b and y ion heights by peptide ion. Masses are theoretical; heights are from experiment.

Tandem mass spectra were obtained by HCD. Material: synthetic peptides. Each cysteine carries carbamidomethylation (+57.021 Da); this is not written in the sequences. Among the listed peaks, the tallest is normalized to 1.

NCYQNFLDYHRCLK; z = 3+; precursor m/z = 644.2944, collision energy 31
  147.11 / 0.10 (y1+)
  260.20 / 0.03 (y2+)
  275.08 / 0.39 (b2+)
  357.20 / 0.04 (y5++)
  420.23 / 0.05 (y3+)
  438.14 / 0.09 (b3+)
  438.73 / 0.21 (y6++)
  496.24 / 0.10 (y7++)
  552.78 / 0.16 (y8++)
  566.20 / 0.03 (b4+)
  576.33 / 0.10 (y4+)
  626.32 / 0.24 (y9++)
  683.34 / 0.60 (y10++)
  713.39 / 0.13 (y5+)
  747.37 / 0.45 (y11++)
  828.90 / 1.00 (y12++)
  876.45 / 0.17 (y6+)
  908.92 / 0.12 (y13++)
  991.48 / 0.14 (y7+)
  1104.56 / 0.09 (y8+)
  1251.63 / 0.04 (y9+)
  1365.67 / 0.06 (y10+)

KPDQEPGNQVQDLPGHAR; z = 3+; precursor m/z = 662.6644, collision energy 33
  175.12 / 0.08 (y1+)
  192.11 / 0.02 (y3++)
  226.15 / 0.07 (b2+)
  246.16 / 0.05 (y2+)
  269.15 / 0.18 (y5++)
  325.69 / 0.02 (y6++)
  341.18 / 0.03 (b3+)
  348.17 / 0.02 (b6++)
  383.21 / 0.03 (y3+)
  433.70 / 0.12 (b8++)
  440.24 / 0.11 (y4+)
  447.23 / 0.02 (y8++)
  469.24 / 0.05 (b4+)
  496.77 / 0.01 (y9++)
  497.73 / 0.26 (b9++)
  537.29 / 1.00 (y5+)
  547.27 / 0.06 (b10++)
  598.28 / 0.40 (b5+)
  650.37 / 0.46 (y6+)
  668.81 / 0.02 (b12++)
  694.86 / 0.04 (y13++)
  725.35 / 0.01 (b13++)
  752.36 / 0.13 (b7+)
  765.40 / 0.42 (y7+)
  866.40 / 0.21 (b8+)
  893.46 / 0.67 (y8+)
  929.45 / 0.02 (y17++)
  992.53 / 0.15 (y9+)
  994.46 / 0.34 (b9+)
  1093.53 / 0.11 (b10+)
  1120.59 / 0.02 (y10+)
  1336.61 / 0.03 (b12+)
  1388.70 / 0.01 (y13+)

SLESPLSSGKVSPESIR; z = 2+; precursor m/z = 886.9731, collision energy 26
  175.12 / 0.17 (y1+)
  201.12 / 0.33 (b2+)
  601.33 / 0.17 (y5+)
  678.88 / 1.00 (y13++)
  688.36 / 0.50 (y6+)
  722.39 / 0.83 (y14++)
  786.92 / 0.33 (y15++)
  787.43 / 0.67 (y7+)
  972.55 / 0.33 (y9+)
  1059.58 / 0.33 (y10+)
  1146.61 / 0.33 (y11+)
  1356.75 / 0.33 (y13+)

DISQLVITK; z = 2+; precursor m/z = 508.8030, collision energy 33
  147.11 / 0.10 (y1+)
  229.12 / 0.24 (b2+)
  248.16 / 0.22 (y2+)
  316.15 / 0.02 (b3+)
  361.24 / 0.27 (y3+)
  444.21 / 0.02 (b4+)
  460.31 / 0.18 (y4+)
  557.29 / 0.04 (b5+)
  573.40 / 0.24 (y5+)
  701.46 / 0.10 (y6+)
  788.49 / 1.00 (y7+)

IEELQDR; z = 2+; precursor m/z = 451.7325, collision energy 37
  175.12 / 0.72 (y1+)
  243.13 / 0.36 (b2+)
  266.15 / 0.01 (y4++)
  290.15 / 0.16 (y2+)
  372.18 / 0.06 (b3+)
  418.20 / 0.24 (y3+)
  531.29 / 0.53 (y4+)
  660.33 / 1.00 (y5+)
  789.37 / 0.82 (y6+)

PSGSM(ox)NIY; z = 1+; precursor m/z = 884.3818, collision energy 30
  185.09 / 0.03 (b2+)
  242.11 / 0.12 (b3+)
  329.15 / 0.26 (b4+)
  409.21 / 0.03 (y3+)
  476.18 / 0.48 (b5+)
  556.24 / 0.07 (y4+)
  590.22 / 1.00 (b6+)
  703.31 / 0.98 (b7+)

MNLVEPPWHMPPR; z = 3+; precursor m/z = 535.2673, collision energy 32
  175.12 / 0.09 (y1+)
  246.09 / 0.33 (b2+)
  272.17 / 0.02 (y2+)
  319.17 / 0.04 (y5++)
  359.17 / 0.09 (b3+)
  369.22 / 0.26 (y3+)
  412.21 / 0.03 (y6++)
  458.24 / 0.01 (b4+)
  460.73 / 0.13 (y7++)
  500.26 / 0.14 (y4+)
  509.26 / 1.00 (y8++)
  573.78 / 0.02 (y9++)
  623.31 / 0.03 (y10++)
  637.32 / 0.12 (y5+)
  679.86 / 0.01 (y11++)
  736.88 / 0.02 (y12++)
  823.40 / 0.06 (y6+)
  920.46 / 0.14 (y7+)
  1017.51 / 0.20 (y8+)
  1146.55 / 0.06 (y9+)
  1245.62 / 0.01 (y10+)

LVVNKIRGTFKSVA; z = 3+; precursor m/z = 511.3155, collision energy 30
  189.12 / 0.04 (y2+)
  213.16 / 0.27 (b2+)
  276.16 / 0.01 (y3+)
  312.23 / 0.02 (b3+)
  404.25 / 0.02 (y4+)
  412.28 / 0.02 (b7++)
  433.25 / 0.01 (y8++)
  489.79 / 0.04 (y9++)
  491.31 / 0.04 (b9++)
  553.84 / 0.05 (y10++)
  554.37 / 0.03 (b5+)
  564.85 / 0.02 (b10++)
  610.86 / 0.24 (y11++)
  628.90 / 0.09 (b11++)
  660.39 / 1.00 (y12++)
  667.45 / 0.05 (b6+)
  672.41 / 0.15 (b12++)
  709.39 / 0.01 (y7+)
  709.93 / 0.19 (y13++)
  721.95 / 0.20 (b13++)

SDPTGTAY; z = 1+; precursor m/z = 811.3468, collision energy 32
  182.08 / 0.13 (y1+)
  253.12 / 0.25 (y2+)
  300.12 / 0.08 (b3+)
  401.17 / 0.15 (b4+)
  411.19 / 0.08 (y4+)
  458.19 / 0.12 (b5+)
  512.24 / 0.12 (y5+)
  559.24 / 0.22 (b6+)
  609.29 / 1.00 (y6+)
  630.27 / 0.13 (b7+)

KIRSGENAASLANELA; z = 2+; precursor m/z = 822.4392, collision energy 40
  203.14 / 0.47 (y2+)
  398.29 / 0.23 (b3+)
  428.74 / 1.00 (b8++)
  464.25 / 0.81 (b9++)
  507.77 / 0.95 (b10++)
  564.31 / 0.14 (b11++)
  599.83 / 0.17 (b12++)
  656.85 / 0.13 (b13++)
  671.38 / 0.40 (b6+)
  721.37 / 0.22 (b14++)
  785.43 / 0.58 (b7+)
  856.46 / 0.63 (b8+)
  927.50 / 0.72 (b9+)
  1014.53 / 0.65 (b10+)
  1127.62 / 0.45 (b11+)
  1198.65 / 0.28 (b12+)
  1312.70 / 0.19 (b13+)

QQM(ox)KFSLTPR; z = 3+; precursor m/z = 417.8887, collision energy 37
  136.59 / 0.02 (y2++)
  175.12 / 0.67 (y1+)
  187.11 / 0.01 (y3++)
  257.12 / 0.04 (b2+)
  272.17 / 1.00 (y2+)
  340.17 / 0.07 (b5++)
  373.22 / 0.67 (y3+)
  404.16 / 0.04 (b3+)
  424.75 / 0.01 (y7++)
  486.30 / 0.46 (y4+)
  573.34 / 0.95 (y5+)
  720.40 / 0.34 (y6+)
  848.50 / 0.06 (y7+)